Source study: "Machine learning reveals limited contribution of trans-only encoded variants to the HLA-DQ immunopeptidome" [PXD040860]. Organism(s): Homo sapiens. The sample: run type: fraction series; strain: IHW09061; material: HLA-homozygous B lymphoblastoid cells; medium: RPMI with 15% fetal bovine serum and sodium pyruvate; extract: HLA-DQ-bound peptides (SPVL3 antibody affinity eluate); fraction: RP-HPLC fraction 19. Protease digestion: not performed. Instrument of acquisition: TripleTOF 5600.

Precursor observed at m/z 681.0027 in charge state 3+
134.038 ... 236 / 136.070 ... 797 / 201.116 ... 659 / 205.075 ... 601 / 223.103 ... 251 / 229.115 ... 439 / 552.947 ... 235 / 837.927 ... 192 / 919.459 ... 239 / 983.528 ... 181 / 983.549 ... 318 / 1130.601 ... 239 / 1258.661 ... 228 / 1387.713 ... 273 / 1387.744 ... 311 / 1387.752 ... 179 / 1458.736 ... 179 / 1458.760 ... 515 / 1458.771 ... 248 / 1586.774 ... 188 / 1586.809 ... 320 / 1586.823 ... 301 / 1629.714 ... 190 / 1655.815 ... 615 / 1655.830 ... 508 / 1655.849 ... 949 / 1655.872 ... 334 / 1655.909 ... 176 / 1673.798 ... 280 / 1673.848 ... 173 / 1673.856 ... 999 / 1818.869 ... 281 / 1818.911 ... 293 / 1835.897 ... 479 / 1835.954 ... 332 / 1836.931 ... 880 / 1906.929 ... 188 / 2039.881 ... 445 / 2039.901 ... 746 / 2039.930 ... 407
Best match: DLANKRAVDFQEAQSYAD (99%)
PTMs: none
Molecular formula: C87H133N25O32
Calculated mass: 2039.9548 Da
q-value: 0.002
Protein's organism: Homo sapiens
Observed mass: 2039.986 Da
Stretches of unproven order: D1-L2, A3-D9, A17-D18
Ion assignments: 205.075 y2, 229.115 b2, 983.528 b9, 1130.601 b10, 1258.661 b11, 1387.713 b12, 1458.736 b13, 1586.809 b14, 1673.848 b15, 1836.931 b16, 1655.815 b15-H2O, 1818.869 b16-H2O, 201.116 a2